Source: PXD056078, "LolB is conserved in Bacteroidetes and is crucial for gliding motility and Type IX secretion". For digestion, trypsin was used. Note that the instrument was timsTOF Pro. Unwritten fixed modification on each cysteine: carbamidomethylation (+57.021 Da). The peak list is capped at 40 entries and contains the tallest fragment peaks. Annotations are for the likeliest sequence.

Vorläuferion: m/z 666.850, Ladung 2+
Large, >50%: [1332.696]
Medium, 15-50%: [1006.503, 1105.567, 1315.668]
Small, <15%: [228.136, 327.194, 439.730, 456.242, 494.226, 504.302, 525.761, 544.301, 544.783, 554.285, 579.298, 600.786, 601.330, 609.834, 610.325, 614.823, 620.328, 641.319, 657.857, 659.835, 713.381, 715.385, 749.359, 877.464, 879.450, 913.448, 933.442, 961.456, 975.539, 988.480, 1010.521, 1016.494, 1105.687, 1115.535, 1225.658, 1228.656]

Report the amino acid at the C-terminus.
R (arginine).

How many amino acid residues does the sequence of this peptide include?
11 residues long.

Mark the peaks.
620.328 y5, 749.359 y6 +E, 877.464 y7 +K, 1006.503 y8 +E, 1105.567 y9 +V, 609.834 y10^2 +I, 228.136 b2 +NI, 456.242 b4 +VE, 713.381 b6 +KE, 988.480 y8-H2O, 544.783 y9-NH3^2, 657.857 p-H2O^2, 1332.696 p

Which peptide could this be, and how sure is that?
#1 NIVEKENMISR - 99%

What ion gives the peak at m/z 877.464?
m/z 877.464 = y7; the last 7 residues (KENMISR), charge 1+.

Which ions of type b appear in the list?
b2, b4 and b6.

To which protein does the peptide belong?
Cobalt-zinc-cadmium resistance protein CzcA (SAMN05444388_10749, A0A1M5QJB6), residues 504 to 514; number of other genes with the same peptide: 1.

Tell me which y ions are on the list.
y5, y6, y7, y8, y9 and y10.